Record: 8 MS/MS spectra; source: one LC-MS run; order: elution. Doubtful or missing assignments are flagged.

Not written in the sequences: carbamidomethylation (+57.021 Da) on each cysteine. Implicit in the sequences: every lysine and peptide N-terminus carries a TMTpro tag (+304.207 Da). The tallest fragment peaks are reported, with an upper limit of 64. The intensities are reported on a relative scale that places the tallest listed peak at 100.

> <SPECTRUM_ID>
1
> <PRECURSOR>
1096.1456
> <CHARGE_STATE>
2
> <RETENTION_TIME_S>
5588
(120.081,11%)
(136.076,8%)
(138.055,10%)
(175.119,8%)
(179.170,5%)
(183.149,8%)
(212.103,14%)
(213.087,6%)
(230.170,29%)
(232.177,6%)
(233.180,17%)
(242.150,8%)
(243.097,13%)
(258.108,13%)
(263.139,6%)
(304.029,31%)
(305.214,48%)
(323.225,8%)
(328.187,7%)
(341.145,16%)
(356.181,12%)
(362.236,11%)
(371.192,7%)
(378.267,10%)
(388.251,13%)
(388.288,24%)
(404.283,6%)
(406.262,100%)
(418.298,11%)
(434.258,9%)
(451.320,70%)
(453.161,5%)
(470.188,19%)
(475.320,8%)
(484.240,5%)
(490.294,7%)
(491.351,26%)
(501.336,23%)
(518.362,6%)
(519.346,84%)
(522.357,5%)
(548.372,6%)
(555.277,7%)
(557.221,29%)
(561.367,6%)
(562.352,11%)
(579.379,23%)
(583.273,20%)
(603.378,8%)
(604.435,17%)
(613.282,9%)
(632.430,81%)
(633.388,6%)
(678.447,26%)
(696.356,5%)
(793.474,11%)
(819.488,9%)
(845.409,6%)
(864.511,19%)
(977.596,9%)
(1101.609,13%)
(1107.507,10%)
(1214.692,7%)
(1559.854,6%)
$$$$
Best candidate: TILPNEELIADVQK
Match confidence: very high
Chemical formula: C86[13C]14H169N19[15N]4O30; Cleavages seen: 10 of 13
Ion assignments:
ion	m/z
b1+	406.262
b2+	519.346
b3+	632.430
y1+	451.320
whole tag	305.214
a2+	491.351
y3+	678.447
b2-H2O+	501.336
y2+	579.379
internal PNEEL	583.273
internal PNEE	470.188
y5+	864.511
a3+	604.435
internal PNE	341.145
internal PN	212.103
b7+	1101.609
y2-NH3+	562.352
y4+	793.474
a1+	378.267
y6+	977.596
b8+	1214.692
y2-H2O+	561.367
y11+	1559.854
internal PNEELI	696.356

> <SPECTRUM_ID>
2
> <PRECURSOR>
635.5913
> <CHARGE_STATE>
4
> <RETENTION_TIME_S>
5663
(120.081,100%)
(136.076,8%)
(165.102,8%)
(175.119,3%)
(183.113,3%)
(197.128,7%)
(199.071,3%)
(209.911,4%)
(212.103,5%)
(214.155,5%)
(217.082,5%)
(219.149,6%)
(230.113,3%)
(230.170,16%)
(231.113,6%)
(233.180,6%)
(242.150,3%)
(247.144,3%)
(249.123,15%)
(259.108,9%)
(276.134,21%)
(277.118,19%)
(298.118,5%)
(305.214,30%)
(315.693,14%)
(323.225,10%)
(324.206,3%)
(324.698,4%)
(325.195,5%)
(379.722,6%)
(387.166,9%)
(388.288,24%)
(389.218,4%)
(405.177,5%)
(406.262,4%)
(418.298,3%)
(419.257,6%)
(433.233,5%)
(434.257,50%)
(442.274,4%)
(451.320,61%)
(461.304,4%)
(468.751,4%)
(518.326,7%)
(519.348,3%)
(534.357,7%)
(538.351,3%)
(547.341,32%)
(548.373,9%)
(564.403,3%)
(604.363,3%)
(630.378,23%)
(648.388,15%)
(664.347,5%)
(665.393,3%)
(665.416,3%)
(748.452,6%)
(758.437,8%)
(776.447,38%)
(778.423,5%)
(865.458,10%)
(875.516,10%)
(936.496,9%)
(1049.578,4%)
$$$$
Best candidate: ELTQVFEFQLASEDM(ox)K
Match confidence: low
Ion assignments:
ion	m/z
immonium F	120.081
y1+	451.320
b1+	434.257
b4+	776.447
b2+	547.341
whole tag	305.214
b3-H2O+	630.378
internal FQ	276.134
internal FE	277.118
b3+	648.388
internal FE-CO	249.123
y5-CH4SO+	865.458
b5+	875.516
internal FE-H2O	259.108
internal EFQ-H2O	387.166
y6-CH4SO+	936.496
b4-H2O+	758.437
y2-CH4SO+	534.357
internal VF-CO	219.149
a4+	748.452
internal SE	217.082
y4-CH4SO+	778.423
internal TQ-H2O	212.103
internal QL-CO	214.155
internal EFQ	405.177
a1+	406.262
internal FQL	389.218
y7-CH4SO+	1049.578
internal VF	247.144
a2+	519.348
internal TQ	230.113
internal SE-H2O	199.071
internal QL	242.150

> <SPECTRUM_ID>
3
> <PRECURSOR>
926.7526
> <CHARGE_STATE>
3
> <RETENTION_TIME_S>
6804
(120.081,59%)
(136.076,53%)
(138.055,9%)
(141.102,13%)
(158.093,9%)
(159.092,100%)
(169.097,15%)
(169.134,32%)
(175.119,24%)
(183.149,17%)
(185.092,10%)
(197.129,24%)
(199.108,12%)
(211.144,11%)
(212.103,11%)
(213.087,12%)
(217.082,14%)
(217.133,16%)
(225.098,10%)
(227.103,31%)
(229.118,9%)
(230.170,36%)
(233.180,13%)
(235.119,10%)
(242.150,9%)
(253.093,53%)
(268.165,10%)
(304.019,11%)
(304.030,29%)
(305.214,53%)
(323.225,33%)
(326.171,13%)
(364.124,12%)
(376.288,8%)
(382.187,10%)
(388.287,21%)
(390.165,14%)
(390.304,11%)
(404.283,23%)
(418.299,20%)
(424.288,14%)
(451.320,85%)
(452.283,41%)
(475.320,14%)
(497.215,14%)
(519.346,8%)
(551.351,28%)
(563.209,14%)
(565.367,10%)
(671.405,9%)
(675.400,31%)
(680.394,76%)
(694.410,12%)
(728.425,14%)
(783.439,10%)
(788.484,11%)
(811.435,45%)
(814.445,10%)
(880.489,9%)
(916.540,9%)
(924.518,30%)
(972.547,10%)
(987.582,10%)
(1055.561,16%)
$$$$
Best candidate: FVEMLMWSDHPEYPFHDEY via the M+2 peak
Match confidence: moderate
Ion assignments:
ion	m/z
immonium W	159.092
b3+	680.394
immonium F	120.081
immonium Y	136.076
whole tag	305.214
b4+	811.435
b1+	452.283
b5+	924.518
b2+	551.351
b6+	1055.561
y4+	563.209
internal PEY	390.165
a1+	424.288
internal PFHD	497.215
a4+	783.439
internal PFH	382.187

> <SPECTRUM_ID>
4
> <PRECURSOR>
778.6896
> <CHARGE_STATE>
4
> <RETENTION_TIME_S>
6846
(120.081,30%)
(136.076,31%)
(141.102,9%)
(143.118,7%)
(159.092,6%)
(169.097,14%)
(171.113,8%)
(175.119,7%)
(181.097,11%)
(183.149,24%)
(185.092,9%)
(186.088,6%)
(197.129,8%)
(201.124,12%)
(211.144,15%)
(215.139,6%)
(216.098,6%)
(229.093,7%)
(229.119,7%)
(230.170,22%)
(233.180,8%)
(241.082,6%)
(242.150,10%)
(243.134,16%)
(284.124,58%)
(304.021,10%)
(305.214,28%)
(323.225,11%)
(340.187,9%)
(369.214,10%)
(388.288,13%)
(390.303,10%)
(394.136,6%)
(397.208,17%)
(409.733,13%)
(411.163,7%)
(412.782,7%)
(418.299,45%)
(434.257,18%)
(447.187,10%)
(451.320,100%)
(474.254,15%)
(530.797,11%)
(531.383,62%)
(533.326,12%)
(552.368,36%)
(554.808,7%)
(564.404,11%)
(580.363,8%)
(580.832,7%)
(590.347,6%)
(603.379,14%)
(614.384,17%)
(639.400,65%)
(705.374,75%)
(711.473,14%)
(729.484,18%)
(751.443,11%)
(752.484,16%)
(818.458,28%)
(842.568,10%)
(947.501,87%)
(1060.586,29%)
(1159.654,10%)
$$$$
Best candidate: EVGDIEIVVNNAGAIYPADLLSTK via the M+2 peak
Match confidence: very high
Chemical formula: C127[13C]14H231N29[15N]4O44; Cleavages seen: 12 of 23; Protein's organism: Rattus norvegicus
Ion assignments:
ion	m/z
y1+	451.320
b6+	947.501
b4+	705.374
y3+	639.400
internal PAD	284.124
y2+	552.368
immonium Y	136.076
b7+	1060.586
b5+	818.458
whole tag	305.214
b1+	434.257
internal PADL	397.208
internal IE	243.134
y4+	752.484
internal PA	169.097
internal LS	201.124
b2+	533.326
b8+	1159.654
internal GAI	242.150
internal YPAD	447.187
internal PA-CO	141.102
internal DI	229.119
internal NN	229.093
internal IE-CO	215.139
b3+	590.347
internal NA	186.088

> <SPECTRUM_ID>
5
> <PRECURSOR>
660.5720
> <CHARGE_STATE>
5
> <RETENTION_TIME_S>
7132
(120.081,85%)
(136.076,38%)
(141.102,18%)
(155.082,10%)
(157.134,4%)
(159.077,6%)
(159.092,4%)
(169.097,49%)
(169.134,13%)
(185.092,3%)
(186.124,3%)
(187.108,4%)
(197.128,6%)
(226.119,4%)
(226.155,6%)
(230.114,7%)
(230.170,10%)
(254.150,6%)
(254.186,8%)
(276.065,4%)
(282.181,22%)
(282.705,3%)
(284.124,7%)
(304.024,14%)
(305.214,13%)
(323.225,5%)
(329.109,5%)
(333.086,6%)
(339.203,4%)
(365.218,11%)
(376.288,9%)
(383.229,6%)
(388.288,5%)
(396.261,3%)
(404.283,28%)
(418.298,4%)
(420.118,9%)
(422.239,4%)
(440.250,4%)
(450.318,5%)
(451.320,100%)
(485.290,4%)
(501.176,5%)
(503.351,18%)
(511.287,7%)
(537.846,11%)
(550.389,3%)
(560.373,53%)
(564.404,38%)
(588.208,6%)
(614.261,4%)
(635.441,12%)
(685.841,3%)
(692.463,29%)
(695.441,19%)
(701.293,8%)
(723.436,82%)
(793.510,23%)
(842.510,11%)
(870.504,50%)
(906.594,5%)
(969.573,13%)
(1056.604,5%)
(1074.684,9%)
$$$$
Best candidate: VVGYFVSGCDPAIMGIGPVPAITGALK via the M+1 peak
Match confidence: very high
Chemical formula: C139[13C]14H247N31[15N]4O40S2; Cleavages seen: 14 of 26; Protein's organism: Rattus norvegicus
Ion assignments:
ion	m/z
y1+	451.320
immonium F	120.081
b4+	723.436
b3+	560.373
b5+	870.504
internal PA	169.097
y2+	564.404
immonium Y	136.076
y4+	692.463
b1+	404.283
y5+	793.510
internal PAI	282.181
a4+	695.441
internal PA-CO	141.102
b2+	503.351
whole tag	305.214
internal PV-CO	169.134
b6+	969.573
y3+	635.441
internal PVPA	365.218
y8++	537.846
a5+	842.510
internal GP	155.082
a1+	376.288
internal SGCD	420.118
y8+	1074.684
internal DPA	284.124
internal TGA	230.114
internal PAITGA	511.287
internal TG	159.077
internal PV	197.128
internal GPV	254.150
internal PAIT	383.229
internal GCD	333.086
y6+	906.594
b7+	1056.604
internal CD	276.065
internal PAITG	440.250
internal VS	187.108
y2++	282.705

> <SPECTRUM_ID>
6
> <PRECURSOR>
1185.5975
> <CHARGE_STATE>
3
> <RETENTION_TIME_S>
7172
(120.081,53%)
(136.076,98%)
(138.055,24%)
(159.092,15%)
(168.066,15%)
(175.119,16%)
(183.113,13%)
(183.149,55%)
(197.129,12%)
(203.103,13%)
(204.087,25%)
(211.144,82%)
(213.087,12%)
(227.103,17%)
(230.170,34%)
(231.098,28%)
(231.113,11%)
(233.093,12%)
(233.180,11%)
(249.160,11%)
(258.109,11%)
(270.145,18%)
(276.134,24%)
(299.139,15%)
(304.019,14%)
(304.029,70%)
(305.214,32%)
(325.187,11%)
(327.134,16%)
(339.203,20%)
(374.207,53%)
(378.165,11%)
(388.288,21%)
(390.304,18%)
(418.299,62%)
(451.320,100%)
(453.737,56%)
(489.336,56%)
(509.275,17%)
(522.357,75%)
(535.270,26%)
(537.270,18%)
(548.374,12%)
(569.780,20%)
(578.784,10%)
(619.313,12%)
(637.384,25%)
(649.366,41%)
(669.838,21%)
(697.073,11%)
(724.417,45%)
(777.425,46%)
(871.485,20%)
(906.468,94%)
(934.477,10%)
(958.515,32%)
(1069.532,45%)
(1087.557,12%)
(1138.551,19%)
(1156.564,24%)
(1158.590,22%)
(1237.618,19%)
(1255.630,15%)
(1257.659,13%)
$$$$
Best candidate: IACQEYSVTEFQPLYYVAESFSDAK via the M+1 peak
Match confidence: very high
Chemical formula: C150[13C]14H243N31[15N]4O50S; Cleavages seen: 17 of 24; Protein's organism: Rattus norvegicus
Ion assignments:
ion	m/z
y1+	451.320
immonium Y	136.076
b5+	906.468
internal PL	211.144
y2+	522.357
b1+	418.299
b2+	489.336
internal PL-CO	183.149
internal PLY	374.207
immonium F	120.081
b4+	777.425
y4+	724.417
b6+	1069.532
b3+	649.366
y6+	958.515
whole tag	305.214
internal TE	231.098
y3+	637.384
b7+	1156.564
internal FQ	276.134
y8+	1158.590
internal QPL	339.203
y5+	871.485
b8-H2O+	1237.618
b7-H2O+	1138.551
a1+	390.304
internal PLYY	537.270
internal YY	327.134
internal YY-CO	299.139
b8+	1255.630
y9+	1257.659
internal TE-CO	203.103
y7+	1087.557
internal TE-H2O	213.087
internal QE	258.109
internal TEF	378.165

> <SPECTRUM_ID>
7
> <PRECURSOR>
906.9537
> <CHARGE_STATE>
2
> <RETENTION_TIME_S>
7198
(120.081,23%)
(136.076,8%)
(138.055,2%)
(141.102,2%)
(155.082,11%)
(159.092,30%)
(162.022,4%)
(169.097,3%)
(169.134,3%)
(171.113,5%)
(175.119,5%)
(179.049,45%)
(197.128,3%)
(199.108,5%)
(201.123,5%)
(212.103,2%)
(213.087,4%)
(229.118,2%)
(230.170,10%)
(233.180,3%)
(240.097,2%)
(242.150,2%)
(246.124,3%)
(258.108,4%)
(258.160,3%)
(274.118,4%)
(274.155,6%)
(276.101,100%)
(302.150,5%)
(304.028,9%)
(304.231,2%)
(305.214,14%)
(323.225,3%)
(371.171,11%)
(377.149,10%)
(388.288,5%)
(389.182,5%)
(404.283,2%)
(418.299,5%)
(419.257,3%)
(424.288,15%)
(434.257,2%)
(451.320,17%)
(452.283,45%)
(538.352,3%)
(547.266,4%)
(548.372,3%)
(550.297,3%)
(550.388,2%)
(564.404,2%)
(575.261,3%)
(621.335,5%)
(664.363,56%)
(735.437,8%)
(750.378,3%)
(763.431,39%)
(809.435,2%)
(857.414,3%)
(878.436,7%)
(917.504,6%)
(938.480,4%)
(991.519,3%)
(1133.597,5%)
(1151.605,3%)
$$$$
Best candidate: FPDVPGFSWVTPC
Match confidence: very high
Chemical formula: C80[13C]7H122N16[15N]2O22S; Cleavages seen: 8 of 12; Protein's organism: Rattus norvegicus
Ion assignments:
ion	m/z
y2+	276.101
b3+	664.363
y1+	179.049
b1+	452.283
b4+	763.431
immonium W	159.092
immonium F	120.081
a1+	424.288
whole tag	305.214
internal PG	155.082
y3+	377.149
a4+	735.437
b6+	917.504
internal TP	199.108
internal PGF	302.150
internal PGFS	389.182
internal TP-CO	171.113
internal VT	201.123
b8-H2O+	1133.597
internal SW	274.118
internal PD	213.087
b8+	1151.605
internal VP-CO	169.134
internal PGFSW	575.261
internal VP	197.128
internal SW-CO	246.124

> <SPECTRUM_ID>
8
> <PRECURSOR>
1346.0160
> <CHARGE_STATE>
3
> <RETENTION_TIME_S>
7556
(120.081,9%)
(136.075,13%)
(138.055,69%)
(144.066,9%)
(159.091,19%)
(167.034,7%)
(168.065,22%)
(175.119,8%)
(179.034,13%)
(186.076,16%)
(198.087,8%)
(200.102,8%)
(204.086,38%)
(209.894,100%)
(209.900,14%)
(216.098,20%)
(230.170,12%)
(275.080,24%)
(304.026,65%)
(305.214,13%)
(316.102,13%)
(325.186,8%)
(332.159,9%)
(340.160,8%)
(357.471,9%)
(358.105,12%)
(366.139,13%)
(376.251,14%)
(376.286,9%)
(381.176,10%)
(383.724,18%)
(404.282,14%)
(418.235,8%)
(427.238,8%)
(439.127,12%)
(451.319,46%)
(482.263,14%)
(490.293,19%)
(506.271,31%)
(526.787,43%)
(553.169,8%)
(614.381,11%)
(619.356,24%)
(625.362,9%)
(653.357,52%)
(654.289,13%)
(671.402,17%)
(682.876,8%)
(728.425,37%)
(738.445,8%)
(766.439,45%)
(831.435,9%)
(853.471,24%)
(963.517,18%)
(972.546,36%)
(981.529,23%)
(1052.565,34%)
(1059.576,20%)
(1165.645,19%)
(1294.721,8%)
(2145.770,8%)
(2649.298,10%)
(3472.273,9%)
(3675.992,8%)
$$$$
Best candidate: ANYLSQALQAGTVWIN(deam)CYDVFGAQSPFGGYK via the M+1 peak
Match confidence: low
Not ruled out: ANYLSQALQAGTVWINCYDVFGAQSPFGGYK via the M+2 peak (very low); ANYLSQALQAGTVWINCYDVFGAQ(deam)SPFGGYK via the M+1 peak (very low)
The 1 Da shift has two readings: isotope or deamidation.
Protein's organism: Rattus norvegicus
Ion assignments (top candidate):
ion	m/z
b3+	653.357
y1+	451.319
b4+	766.439
y4+	728.425
y6+	972.546
b7+	1052.565
b5+	853.471
b6+	981.529
y7+	1059.576
immonium W	159.091
b2+	490.293
b8+	1165.645
b6-H2O+	963.517
y3+	671.402
b1+	376.251
whole tag	305.214
immonium Y	136.075
internal N(deam)CY	439.127
y2+	614.381
immonium F	120.081
a3+	625.362
internal SPF	332.159
a4+	738.445

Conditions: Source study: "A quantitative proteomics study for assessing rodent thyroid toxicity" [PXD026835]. Species sampled: Rattus norvegicus. Tissue lysed in RIPA buffer with inhibitors; SP3 digestion with trypsin; TMTpro 16-plex labelling; two fractions; nano-LC (UltiMate 3000, NanoMate ESI) on Q Exactive HF, top-15 data-dependent acquisition. Recorded for this sample: strain: Wistar (RjHan:WI), male; material: liver; fraction: 2. Digest: trypsin. Fragmentation was carried out by HCD, with Q Exactive HF as the instrument.